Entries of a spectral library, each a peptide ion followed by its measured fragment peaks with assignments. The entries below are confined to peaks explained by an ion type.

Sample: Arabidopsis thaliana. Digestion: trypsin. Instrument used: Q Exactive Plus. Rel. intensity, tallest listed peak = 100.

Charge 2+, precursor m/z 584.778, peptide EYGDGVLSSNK
84.045: 10.1 Imm-E-H2O
84.081: 11.0 Imm-K-NH3
86.097: 13.9 Imm-L/I
87.056: 4.3 Imm-N
102.055: 9.9 a_1
129.102: 40.7 y_1-H2O
130.086: 6.3 y_1-NH3
136.076: 49.4 Imm-Y
145.061: 3.5 internal GD-CO
147.113: 17.2 y_1
157.097: 3.1 internal GV
173.056: 9.0 internal GD
201.123: 5.4 internal LS
230.077: 34.3 internal GDG
244.129: 9.0 y_2-NH3
261.155: 16.4 y_2
265.118: 100.0 a_2
275.102: 45.3 b_2-H2O
293.114: 8.9 b_2
329.146: 4.7 internal GDGV
331.161: 3.7 y_3-NH3
332.123: 6.9 b_3-H2O
348.187: 30.6 y_3
402.197: 3.4 internal LSSN
417.207: 4.8 y_4-H2O
418.193: 5.1 y_4-NH3
435.219: 71.9 y_4
447.150: 12.5 b_4-H2O
504.172: 31.9 b_5-H2O
530.292: 4.9 y_5-H2O
531.276: 3.0 y_5-NH3
548.304: 88.4 y_5
603.243: 7.6 b_6-H2O
647.372: 10.7 y_6
704.392: 43.6 y_7
819.422: 14.5 y_8
858.428: 7.8 y_9-H2O
859.421: 3.4 y_9-NH3
876.442: 75.0 y_9
Reliability: 99%

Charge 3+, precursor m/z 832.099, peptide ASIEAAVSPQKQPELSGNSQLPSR
175.119: 12.9 y_1
199.108: 10.0 internal PE-CO
226.118: 10.6 internal PQ
227.102: 29.4 internal PE
243.134: 16.6 internal IE
254.150: 26.7 b_3-H2O
340.185: 12.1 internal PEL
354.213: 21.8 internal PQK
359.201: 54.8 y_3
383.194: 12.5 b_4-H2O
441.243: 23.3 internal SPQK
472.233: 12.1 b_5
482.274: 19.7 internal PQKQ
525.265: 21.1 b_6-H2O
543.279: 14.7 b_6
642.341: 12.4 b_7
642.833: 18.4 y_12(2+)
687.378: 17.8 y_6
801.423: 11.5 y_7
858.440: 49.0 y_8
883.461: 25.2 y_16(2+)
904.477: 10.7 b_18(2+)
926.980: 17.5 y_17(2+)
927.482: 23.1 y_9-H2O
945.470: 80.4 y_9
976.518: 17.4 y_18(2+)
1012.016: 12.6 b_20(2+)
1012.521: 17.6 b_20(2+) iso1
1058.555: 41.0 y_10
1210.638: 31.1 b_12
1284.654: 100.0 y_12
1412.719: 14.2 y_13
1413.718: 15.1 y_13 iso1
Reliability: 99%

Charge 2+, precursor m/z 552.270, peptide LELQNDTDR
84.045: 8.3 Imm-E-H2O
86.097: 100.0 Imm-L/I
101.071: 9.5 Imm-Q
102.055: 9.9 Imm-E
175.118: 21.1 y_1
215.139: 51.9 a_2
225.123: 3.6 b_2-H2O
242.150: 8.6 internal LQ
243.133: 52.9 b_2
391.192: 8.6 y_3
506.219: 5.9 y_4
620.265: 38.7 y_5
730.307: 4.5 y_6-H2O
731.290: 11.5 y_6-NH3
748.321: 36.3 y_6
861.406: 56.1 y_7
990.439: 10.0 y_8
Reliability: 99%

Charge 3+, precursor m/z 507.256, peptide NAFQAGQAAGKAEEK
120.081: 100.0 Imm-F
129.102: 89.6 y_1-H2O
130.086: 14.6 y_1-NH3
147.113: 33.3 y_1
158.093: 80.3 a_2
186.088: 49.2 b_2
200.103: 8.0 internal QA
257.123: 15.0 internal QAG
258.145: 12.4 y_2-H2O
276.157: 11.9 y_2
333.155: 19.9 b_3
476.235: 10.1 y_4
494.754: 13.2 y_10(2+)
530.274: 28.1 y_11(2+)
585.297: 19.8 y_12-H2O(2+)
585.792: 32.4 y_12-NH3(2+)
594.304: 8.9 y_12(2+)
661.351: 28.0 y_6
667.839: 14.7 y_13(2+)
732.388: 26.8 y_7
803.426: 29.9 y_8
988.505: 21.8 y_10
1059.536: 27.2 y_11
Reliability: 99%

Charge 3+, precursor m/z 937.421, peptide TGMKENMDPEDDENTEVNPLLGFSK
199.109: 7.0 internal PE-CO
211.144: 9.0 internal PL
216.098: 9.9 internal NT
227.103: 13.7 internal PE
231.096: 6.7 internal TE
234.145: 29.6 y_2
325.186: 6.6 internal NPL
342.130: 19.5 internal DPE
381.212: 8.4 y_3
438.233: 75.5 y_4
457.157: 35.4 internal DPED
547.254: 11.2 b_5
551.317: 37.1 y_5
586.197: 12.1 internal PEDDE
644.275: 5.4 b_6-NH3
661.296: 11.9 b_6
664.403: 6.2 y_6
682.253: 7.4 b_12(2+)
700.243: 10.2 internal PEDDEN
761.456: 100.0 y_7
792.334: 23.8 b_7
845.330: 6.7 b_15-H2O(2+)
875.497: 73.0 y_8
889.350: 6.7 b_8-H2O
890.339: 11.5 b_8-NH3
907.364: 98.7 b_8
974.564: 63.3 y_9
1085.605: 7.0 y_10-H2O
1103.615: 39.8 y_10
1133.469: 11.0 b_10
1204.661: 25.9 y_11
1248.480: 11.8 b_11
1301.669: 7.2 y_12-NH3
1318.697: 15.9 y_12
1363.515: 7.5 b_12
1429.737: 5.4 y_13-H2O
1492.551: 11.1 b_13
1677.791: 7.6 y_15
Reliability: 99%

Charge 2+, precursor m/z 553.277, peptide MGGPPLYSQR
86.095: 17.0 Imm-L/I
104.051: 43.5 Imm-M
211.143: 3.7 internal PL
246.090: 14.8 b_3
251.102: 29.2 internal YS
343.139: 2.9 b_4
382.208: 16.4 y_6(2+)
390.209: 15.6 y_3
430.734: 70.8 y_7(2+)
648.343: 3.9 y_5-H2O
666.357: 13.5 y_5
763.408: 100.0 y_6
860.461: 12.5 y_7
917.482: 10.7 y_8
974.503: 40.9 y_9
Reliability: 99%